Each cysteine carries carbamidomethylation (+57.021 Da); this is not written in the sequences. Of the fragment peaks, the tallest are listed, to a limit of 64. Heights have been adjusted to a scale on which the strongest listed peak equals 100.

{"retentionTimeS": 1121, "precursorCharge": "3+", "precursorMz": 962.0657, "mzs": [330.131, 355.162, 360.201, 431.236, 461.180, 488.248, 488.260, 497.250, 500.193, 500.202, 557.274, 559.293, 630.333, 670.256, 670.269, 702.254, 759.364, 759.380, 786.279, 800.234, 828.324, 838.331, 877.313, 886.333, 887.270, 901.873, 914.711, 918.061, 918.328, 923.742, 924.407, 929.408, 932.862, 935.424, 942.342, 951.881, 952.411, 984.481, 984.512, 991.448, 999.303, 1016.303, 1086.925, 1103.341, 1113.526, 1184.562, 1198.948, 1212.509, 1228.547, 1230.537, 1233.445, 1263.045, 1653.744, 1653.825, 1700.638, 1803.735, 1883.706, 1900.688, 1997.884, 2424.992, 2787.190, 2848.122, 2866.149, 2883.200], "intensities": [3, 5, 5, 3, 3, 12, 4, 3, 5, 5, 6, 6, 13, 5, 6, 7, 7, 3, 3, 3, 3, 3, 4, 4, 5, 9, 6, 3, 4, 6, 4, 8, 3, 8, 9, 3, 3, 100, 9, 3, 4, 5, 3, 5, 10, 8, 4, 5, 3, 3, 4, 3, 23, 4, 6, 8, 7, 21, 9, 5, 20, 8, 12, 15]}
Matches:
1) (ac)-TTESGS(ph)DSESKPDQEAEPQEAAGAQGR 60%
2) (ac)-TTES(ph)GSDSESKPDQEAEPQEAAGAQGR 20%
3) (ac)-T(ph)TESGSDSESKPDQEAEPQEAAGAQGR 5%
4) (ac)-TT(ph)ESGSDSESKPDQEAEPQEAAGAQGR 5%
The doubt is over which residue is modified.
Species: Homo sapiens
Fragment matches under the best match: 984.481 (y10+) | 1653.744 (y16+) | 1900.688 (b17+) | 630.333 (y7+) | 1113.526 (y11+) | 942.342 (b17-NH3++) | 1997.884 (y19+) | 901.873 (b17-H3PO4++) | 929.408 (precursor-H3PO4+++) | 1184.562 (y12+) | 1883.706 (b17-NH3+) | 702.254 (b7-H3PO4+) | 1700.638 (b15+) | 557.274 (y11++) | 670.269 (int(PDQEAE)) | 559.293 (y6+) | 1103.341 (b10+) | 355.162 (int(EPQ)) | 360.201 (y3+) | 1212.509 (y23++) | 500.202 (b5-H2O+) | 1016.303 (b9+) | 887.270 (b8+) | 886.333 (b16++) | 877.313 (b16-H2O++) | 488.260 (y5+) | 918.328 (b9-H3PO4+) | 1198.948 (b22++) | 431.236 (y4+) | 330.131 (int(EAE)) | 759.380 (y8+) | 461.180 (b4+) | 800.234 (b7+) | 786.279 (b14++) | 1230.537 (b12-H3PO4+)

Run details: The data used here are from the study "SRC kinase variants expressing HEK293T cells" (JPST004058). In terms of species, the sample is from Homo sapiens. Experimental condition: strain: HEK293T; material: cell lysate; extract: TiO2 phosphopeptide enrichment. Digestion enzyme: trypsin.